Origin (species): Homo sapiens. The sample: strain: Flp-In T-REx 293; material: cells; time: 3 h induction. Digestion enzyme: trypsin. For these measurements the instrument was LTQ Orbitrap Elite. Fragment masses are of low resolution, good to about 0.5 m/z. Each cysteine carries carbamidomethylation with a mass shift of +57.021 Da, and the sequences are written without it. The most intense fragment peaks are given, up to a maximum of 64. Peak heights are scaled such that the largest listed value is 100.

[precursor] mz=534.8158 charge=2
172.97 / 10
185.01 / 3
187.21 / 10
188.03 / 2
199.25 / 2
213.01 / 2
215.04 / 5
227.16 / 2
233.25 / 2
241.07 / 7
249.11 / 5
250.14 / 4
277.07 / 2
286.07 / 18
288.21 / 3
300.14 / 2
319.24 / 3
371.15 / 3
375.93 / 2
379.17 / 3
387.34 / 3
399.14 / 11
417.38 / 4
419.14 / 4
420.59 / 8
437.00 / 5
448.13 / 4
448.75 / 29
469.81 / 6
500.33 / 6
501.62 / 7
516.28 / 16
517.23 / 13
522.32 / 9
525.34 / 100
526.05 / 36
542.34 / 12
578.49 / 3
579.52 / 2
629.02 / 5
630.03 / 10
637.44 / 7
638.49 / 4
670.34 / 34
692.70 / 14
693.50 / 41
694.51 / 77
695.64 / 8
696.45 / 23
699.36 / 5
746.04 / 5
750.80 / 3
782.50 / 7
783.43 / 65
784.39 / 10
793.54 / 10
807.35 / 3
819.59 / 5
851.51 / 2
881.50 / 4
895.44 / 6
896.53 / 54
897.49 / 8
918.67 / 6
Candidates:
  TAIIQYEVK(+4.03) 99%
PTMs: a SILAC label on K9 | Calculated monoisotopic mass: 1067.6165 Da | Precursor mass error: +0.5 ppm | Share of listed intensity explained: 38% | Bond coverage: 6 of 8 | Protein: Zinc finger MYM-type protein 1 (ZMYM1, Q5SVZ6) | Order not fixed by the main ion series: T1-A2, V8-K9
Annotated peaks:
172.97  b2
233.25  y2-NH3
286.07  b3
379.17  y3
399.14  b4
448.75  y7++
526.05  precursor-H2O++
542.34  y4
670.34  y5
783.43  y6
784.39  y6 iso1
819.59  b7
896.53  y7
897.49  y7 iso1